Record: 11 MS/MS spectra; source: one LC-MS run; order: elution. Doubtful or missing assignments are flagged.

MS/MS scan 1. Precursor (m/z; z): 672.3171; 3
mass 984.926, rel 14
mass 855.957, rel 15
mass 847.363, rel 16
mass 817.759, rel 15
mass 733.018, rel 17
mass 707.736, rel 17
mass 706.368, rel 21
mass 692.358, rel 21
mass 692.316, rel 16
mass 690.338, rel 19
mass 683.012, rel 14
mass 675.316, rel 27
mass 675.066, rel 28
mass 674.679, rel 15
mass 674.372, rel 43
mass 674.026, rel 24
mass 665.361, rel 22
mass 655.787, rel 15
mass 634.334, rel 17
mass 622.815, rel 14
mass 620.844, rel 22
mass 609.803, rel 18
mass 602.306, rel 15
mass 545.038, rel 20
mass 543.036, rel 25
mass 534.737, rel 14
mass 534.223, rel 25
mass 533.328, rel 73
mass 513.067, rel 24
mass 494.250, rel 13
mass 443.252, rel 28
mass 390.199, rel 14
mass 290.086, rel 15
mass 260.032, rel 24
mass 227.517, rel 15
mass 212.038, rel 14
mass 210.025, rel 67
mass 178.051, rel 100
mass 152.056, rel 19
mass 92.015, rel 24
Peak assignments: none
Top candidate: unknown

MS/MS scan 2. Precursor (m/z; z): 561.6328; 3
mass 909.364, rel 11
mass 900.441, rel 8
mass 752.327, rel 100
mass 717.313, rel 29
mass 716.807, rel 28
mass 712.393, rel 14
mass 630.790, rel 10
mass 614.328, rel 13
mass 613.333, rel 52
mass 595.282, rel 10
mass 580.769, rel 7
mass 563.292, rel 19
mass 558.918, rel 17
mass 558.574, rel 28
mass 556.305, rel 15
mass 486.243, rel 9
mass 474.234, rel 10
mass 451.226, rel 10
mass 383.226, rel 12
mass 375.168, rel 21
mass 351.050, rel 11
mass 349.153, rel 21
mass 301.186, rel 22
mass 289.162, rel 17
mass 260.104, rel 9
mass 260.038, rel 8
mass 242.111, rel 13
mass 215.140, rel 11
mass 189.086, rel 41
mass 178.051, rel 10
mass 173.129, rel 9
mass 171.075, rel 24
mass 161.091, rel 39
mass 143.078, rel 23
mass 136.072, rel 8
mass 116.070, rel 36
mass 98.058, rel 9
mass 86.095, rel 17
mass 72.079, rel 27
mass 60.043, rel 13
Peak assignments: 301.186: y(3) | 556.305: y(6) | 613.333: y(7) | 712.393: y(8) | 900.441: b(9) | 486.243: b(10) 2+ | 242.111: int. SPG | 60.043: immonium S | 72.079: immonium V | 86.095: immonium L/I
Top candidate: ASKNELGAEAVGPASPGK, 90%
Explained intensity: 24%

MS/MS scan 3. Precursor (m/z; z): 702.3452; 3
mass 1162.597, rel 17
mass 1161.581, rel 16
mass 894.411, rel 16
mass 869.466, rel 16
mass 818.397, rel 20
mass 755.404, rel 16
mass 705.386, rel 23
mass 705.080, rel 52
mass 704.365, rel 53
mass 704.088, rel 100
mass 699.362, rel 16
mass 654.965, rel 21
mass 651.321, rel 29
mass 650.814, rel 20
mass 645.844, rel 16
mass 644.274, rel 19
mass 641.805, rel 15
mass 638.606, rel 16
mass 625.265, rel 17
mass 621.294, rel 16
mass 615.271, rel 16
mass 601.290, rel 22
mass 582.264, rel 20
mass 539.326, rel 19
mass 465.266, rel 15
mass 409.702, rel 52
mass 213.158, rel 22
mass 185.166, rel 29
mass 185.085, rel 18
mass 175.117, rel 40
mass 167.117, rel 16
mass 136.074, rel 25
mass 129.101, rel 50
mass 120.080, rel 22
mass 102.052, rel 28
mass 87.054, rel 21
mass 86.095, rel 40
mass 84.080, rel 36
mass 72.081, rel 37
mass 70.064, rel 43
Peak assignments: 175.117: y(1) | 818.397: y(7) | 409.702: y(7) 2+ | 213.158: b(2) | 582.264: y(10)-H2O 2+ | 894.411: y(16)-H2O 2+ | 621.294: b(6)-H2O | 185.166: a(2) | 70.064: immonium P | 72.081: immonium V | 86.095: immonium L/I | 120.080: immonium F
Top candidate: VISDSHGDIFESPTTSEQR, 60% or something else, 40%

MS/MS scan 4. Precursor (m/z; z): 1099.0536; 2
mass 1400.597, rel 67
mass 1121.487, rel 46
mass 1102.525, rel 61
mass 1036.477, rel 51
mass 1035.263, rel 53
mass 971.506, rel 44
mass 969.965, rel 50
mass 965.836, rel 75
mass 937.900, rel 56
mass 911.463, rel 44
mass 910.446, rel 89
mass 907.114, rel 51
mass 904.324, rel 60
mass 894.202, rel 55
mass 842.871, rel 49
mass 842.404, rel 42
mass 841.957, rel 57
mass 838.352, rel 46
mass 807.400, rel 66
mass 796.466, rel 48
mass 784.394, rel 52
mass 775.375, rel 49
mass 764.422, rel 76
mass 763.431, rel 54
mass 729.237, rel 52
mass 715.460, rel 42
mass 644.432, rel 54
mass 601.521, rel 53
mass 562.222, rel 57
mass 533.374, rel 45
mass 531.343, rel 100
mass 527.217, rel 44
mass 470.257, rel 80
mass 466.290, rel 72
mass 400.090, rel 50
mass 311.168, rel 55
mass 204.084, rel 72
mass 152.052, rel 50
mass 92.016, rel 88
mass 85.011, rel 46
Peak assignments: none
Top candidate: none found

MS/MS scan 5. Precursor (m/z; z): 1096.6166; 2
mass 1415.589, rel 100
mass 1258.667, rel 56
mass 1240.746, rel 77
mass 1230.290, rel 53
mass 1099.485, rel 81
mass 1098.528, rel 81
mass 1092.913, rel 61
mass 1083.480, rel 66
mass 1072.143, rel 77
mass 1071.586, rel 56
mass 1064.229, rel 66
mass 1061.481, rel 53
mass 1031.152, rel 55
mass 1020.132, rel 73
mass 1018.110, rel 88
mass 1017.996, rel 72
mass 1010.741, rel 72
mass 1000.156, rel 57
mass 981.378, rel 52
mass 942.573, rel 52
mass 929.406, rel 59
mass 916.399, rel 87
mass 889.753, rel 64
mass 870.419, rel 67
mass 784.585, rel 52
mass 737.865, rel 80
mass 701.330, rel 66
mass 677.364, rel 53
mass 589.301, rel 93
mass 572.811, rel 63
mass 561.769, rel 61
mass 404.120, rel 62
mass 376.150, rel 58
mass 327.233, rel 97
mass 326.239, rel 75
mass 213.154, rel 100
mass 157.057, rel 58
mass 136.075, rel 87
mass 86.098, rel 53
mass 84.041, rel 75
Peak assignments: none
Top candidate: unidentified

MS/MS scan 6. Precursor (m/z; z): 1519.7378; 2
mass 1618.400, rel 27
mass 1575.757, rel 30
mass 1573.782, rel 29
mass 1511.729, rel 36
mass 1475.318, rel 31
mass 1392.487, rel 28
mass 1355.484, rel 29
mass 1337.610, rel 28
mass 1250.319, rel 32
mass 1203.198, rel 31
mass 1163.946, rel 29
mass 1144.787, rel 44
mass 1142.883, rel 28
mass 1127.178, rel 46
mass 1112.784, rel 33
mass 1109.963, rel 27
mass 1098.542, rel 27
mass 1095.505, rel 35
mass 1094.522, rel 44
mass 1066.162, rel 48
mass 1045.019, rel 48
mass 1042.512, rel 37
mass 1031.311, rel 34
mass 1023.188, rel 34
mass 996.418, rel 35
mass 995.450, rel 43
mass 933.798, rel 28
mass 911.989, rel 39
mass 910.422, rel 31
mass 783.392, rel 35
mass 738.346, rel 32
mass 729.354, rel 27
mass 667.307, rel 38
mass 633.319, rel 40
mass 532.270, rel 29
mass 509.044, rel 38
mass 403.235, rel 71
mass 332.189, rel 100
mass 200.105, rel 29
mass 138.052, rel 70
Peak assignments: 332.189: y(3) | 403.235: y(4) | 532.270: y(5) | 633.319: y(6) | 1573.782: y(15) | 667.307: b(7) | 995.450: b(10) | 1094.522: b(11) | 1337.610: b(14)
Top candidate: (pyro)-QQVEGAAQEAVTAAGAAAQQVVDQTTEAGQK, 90%
Explained intensity: 28%
Protein match: Adiposis regulatory factor (ADIRF, A0A8D1K8D8)
Residues: 11-41

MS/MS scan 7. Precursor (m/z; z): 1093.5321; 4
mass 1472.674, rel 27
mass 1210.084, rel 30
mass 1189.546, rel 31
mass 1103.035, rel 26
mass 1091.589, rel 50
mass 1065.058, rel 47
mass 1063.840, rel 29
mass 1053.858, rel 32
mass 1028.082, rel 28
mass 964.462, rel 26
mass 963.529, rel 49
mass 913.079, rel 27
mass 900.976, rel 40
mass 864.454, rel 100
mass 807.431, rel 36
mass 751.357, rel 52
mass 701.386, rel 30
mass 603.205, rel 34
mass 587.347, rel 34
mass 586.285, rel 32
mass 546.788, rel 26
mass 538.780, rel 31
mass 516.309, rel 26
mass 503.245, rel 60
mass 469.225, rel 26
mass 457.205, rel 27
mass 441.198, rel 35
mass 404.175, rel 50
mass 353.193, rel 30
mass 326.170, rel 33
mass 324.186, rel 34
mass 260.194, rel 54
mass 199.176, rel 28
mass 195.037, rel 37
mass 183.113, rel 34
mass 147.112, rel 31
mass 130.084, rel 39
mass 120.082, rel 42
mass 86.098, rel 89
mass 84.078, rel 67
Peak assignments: 147.112: y(1) | 260.194: y(2) | 516.309: y(4) | 587.347: y(5) | 701.386: y(6) | 864.454: y(7) | 963.529: y(8) | 1091.589: y(9) | 404.175: b(4) | 503.245: b(5) | 751.357: b(7) | 130.084: y(1)-NH3 | 586.285: b(6)-H2O | 326.170: int. PID | 86.098: immonium L/I | 120.082: immonium F
Top candidate: TSSQVTFPIDFFEHNQQLTDVEFGGNDLLQVYNAQQIK, 90%
Explained intensity: 49%

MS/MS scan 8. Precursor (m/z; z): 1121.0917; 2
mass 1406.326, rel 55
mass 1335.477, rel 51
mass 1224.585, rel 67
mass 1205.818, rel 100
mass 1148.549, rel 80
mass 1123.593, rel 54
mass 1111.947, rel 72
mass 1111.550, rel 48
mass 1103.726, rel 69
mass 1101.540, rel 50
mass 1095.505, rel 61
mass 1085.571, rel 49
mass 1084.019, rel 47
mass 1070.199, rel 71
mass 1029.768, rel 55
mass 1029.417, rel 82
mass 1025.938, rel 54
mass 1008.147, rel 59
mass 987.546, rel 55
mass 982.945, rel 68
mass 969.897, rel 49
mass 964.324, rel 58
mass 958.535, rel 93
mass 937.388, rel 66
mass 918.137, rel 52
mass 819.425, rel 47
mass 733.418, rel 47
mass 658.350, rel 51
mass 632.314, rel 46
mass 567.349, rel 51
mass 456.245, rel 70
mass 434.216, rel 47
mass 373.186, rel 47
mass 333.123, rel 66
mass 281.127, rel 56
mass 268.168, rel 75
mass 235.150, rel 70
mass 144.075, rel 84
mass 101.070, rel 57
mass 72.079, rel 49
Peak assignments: 733.418: y(6) | 958.535: y(9) | 1085.571: y(19) 2+ | 658.350: b(6) | 268.168: b(3)-H2O | 72.079: immonium V
Top candidate: ATLVC(cam)LISDFYPGAVTVTWK, 60% or something else, 40%

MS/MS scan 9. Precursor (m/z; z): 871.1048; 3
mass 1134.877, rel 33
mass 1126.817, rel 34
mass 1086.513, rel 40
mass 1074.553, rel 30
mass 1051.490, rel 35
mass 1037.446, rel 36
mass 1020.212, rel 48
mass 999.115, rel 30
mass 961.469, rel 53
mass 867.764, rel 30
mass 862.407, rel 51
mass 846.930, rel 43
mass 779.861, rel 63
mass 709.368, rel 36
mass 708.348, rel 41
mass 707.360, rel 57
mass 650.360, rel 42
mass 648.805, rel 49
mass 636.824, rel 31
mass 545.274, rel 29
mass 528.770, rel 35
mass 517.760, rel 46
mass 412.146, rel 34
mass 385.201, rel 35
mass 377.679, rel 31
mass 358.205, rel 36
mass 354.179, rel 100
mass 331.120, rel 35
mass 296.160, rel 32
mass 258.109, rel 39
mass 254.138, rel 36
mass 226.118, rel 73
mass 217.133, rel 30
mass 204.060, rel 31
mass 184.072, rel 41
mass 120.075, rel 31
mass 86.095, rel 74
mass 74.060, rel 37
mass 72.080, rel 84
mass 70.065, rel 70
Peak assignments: 74.060: y(1) 2+ | 862.407: y(7) | 961.469: y(8) | 707.360: y(12) 2+ | 385.201: b(4) | 296.160: b(3)-H2O | 70.065: immonium P | 72.080: immonium V | 86.095: immonium L/I
Top candidate: EALAQC(cam)VLAEIPQQVVGYFNAYK, 60% or something else, 40%

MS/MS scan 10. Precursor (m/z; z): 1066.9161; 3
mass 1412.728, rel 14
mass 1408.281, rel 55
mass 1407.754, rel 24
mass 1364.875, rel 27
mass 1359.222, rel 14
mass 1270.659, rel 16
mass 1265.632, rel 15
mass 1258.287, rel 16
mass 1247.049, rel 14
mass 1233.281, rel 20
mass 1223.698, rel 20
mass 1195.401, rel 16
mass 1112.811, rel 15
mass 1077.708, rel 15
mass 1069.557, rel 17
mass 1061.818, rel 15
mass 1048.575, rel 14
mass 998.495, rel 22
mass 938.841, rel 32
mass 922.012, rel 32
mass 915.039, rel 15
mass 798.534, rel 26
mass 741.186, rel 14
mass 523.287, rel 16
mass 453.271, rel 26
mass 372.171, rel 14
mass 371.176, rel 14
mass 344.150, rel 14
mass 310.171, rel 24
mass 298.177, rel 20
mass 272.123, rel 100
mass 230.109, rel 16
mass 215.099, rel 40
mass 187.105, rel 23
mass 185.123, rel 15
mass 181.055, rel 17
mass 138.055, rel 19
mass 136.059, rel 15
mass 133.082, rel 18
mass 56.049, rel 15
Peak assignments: 1359.222: y(24) 2+ | 215.099: b(2) | 272.123: b(3) | 1407.754: b(26) 2+ | 187.105: a(2) | 371.176: int. PLC(cam)
Top candidate: DVGLPLC(cam)QALVEAQNGNPDRVVELLLPIR, 35% or something else, 65%

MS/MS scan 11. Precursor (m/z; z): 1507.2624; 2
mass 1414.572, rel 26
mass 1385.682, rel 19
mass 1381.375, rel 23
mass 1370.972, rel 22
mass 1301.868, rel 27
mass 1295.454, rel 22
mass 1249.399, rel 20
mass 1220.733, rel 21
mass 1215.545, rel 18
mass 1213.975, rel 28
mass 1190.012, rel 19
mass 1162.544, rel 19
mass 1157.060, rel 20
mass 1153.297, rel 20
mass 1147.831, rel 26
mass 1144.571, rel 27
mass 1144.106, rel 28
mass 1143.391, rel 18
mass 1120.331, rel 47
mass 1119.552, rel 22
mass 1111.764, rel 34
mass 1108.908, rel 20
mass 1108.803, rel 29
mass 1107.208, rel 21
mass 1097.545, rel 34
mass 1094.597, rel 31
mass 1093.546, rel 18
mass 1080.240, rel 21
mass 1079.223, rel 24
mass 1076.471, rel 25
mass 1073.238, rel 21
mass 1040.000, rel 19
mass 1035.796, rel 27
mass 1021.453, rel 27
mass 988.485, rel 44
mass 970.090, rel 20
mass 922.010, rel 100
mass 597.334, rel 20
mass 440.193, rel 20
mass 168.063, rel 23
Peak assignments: none
Top candidate: none found

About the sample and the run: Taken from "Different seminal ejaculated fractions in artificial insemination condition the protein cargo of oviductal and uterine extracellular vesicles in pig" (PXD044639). Sampled organism(s): Sus scrofa domesticus. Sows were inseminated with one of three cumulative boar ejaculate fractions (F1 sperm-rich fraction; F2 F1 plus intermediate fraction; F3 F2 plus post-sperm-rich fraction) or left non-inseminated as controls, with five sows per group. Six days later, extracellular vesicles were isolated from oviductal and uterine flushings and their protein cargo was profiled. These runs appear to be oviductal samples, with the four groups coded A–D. Experimental condition: strain: Large White x Landrace crossbred sows; time: day 6 after onset of estrus or insemination; method: Agilent 6550 Q-TOF, reversed-phase C18, positive ESI, auto MS/MS. Digestion protease: trypsin. Fragmented using CID.